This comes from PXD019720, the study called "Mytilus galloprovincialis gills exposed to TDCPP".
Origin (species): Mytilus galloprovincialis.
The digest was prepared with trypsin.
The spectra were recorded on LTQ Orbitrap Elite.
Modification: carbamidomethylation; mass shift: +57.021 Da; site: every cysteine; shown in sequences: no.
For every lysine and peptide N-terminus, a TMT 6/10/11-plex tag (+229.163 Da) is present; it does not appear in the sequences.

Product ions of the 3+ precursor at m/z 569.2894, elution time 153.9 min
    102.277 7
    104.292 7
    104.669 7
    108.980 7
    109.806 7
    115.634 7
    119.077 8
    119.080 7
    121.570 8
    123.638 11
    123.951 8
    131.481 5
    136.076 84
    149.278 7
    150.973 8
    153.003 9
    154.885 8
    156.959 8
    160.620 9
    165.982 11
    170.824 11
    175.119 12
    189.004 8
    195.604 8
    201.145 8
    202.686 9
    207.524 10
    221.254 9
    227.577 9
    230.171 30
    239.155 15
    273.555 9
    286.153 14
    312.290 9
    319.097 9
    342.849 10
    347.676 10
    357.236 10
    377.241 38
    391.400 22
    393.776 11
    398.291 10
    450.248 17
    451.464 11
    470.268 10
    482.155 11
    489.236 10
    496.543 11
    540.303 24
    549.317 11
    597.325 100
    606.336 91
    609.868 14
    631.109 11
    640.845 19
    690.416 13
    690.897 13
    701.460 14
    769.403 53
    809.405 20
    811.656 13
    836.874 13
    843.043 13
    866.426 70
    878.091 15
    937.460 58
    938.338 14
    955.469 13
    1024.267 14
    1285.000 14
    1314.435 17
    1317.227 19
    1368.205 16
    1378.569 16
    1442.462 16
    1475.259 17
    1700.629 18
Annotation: 175.119 (y1), 450.248 (y4), 549.317 (y5), 606.336 (y6), 769.403 (y7), 377.241 (b1), 540.303 (b2), 597.325 (b3), 809.405 (b5), 866.426 (b6), 937.460 (b7), 286.153 (y3-17), 136.076 (immonium Y), 230.171 (cleaved tag)
Best match: FYGPDGAYGVFAGR, almost certain
Theoretical neutral mass: 1704.8463 Da | Precursor mass error: +0.0 ppm | Explained intensity: 47% | Bond coverage: 10 of 13 | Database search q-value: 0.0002 | Protein: Membrane-associated progesterone receptor component (MGAL_10B000244, A0A8B6CVA6) | Residues: 100-113 | Taxon: Mytilus galloprovincialis